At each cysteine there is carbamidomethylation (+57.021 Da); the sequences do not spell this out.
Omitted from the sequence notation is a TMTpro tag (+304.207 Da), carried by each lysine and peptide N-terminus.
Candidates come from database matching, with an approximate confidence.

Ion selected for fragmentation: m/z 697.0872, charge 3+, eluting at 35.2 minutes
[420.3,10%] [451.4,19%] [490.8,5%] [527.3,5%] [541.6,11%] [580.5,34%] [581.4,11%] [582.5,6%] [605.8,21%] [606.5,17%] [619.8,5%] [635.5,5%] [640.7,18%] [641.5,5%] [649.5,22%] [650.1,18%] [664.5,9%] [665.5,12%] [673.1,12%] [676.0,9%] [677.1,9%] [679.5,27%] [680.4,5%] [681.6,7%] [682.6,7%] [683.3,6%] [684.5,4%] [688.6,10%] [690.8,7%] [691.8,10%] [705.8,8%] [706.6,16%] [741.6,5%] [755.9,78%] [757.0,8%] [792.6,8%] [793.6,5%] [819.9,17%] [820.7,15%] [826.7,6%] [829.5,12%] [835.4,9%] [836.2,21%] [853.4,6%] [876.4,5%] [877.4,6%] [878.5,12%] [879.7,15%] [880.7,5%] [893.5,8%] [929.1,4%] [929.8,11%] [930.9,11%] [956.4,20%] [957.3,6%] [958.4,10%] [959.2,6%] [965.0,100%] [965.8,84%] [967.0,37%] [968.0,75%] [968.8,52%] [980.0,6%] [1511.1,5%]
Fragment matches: 451.4 (y1 +K); 580.5 (y2 +E); 679.5 (y3 +V); 792.6 (y4 +L); 879.7 (y5 +S); 619.8 (y8(2+) +QTE); 420.3 (b1 +D); 541.6 (b4(2+) +KQT); 605.8 (b5(2+) +E); 649.5 (b6(2+) +S); 755.9 (b8(2+) +LV); 819.9 (b9(2+) +E); 826.7 (y9-H2O(2+)); 640.7 (b6-H2O(2+)); 835.4 (y9(2+) or b2-NH3); 581.4 (y2 13C); 680.4 (y3 13C); 793.6 (y4 13C); 880.7 (y5 13C)
Proposed peptide: DKQTESLVEK (confidence 99%)
Mods: only the fixed ones; Chemical formula: C73[13C]21H160N16[15N]6O29; Monoisotopic mass: 2088.2248 Da; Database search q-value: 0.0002; Organism: Homo sapiens

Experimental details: Organism(s): Homo sapiens. enzyme=trypsin. MS2 fragmentation method: CID. MS2 resolution: low (0.5 m/z tolerance).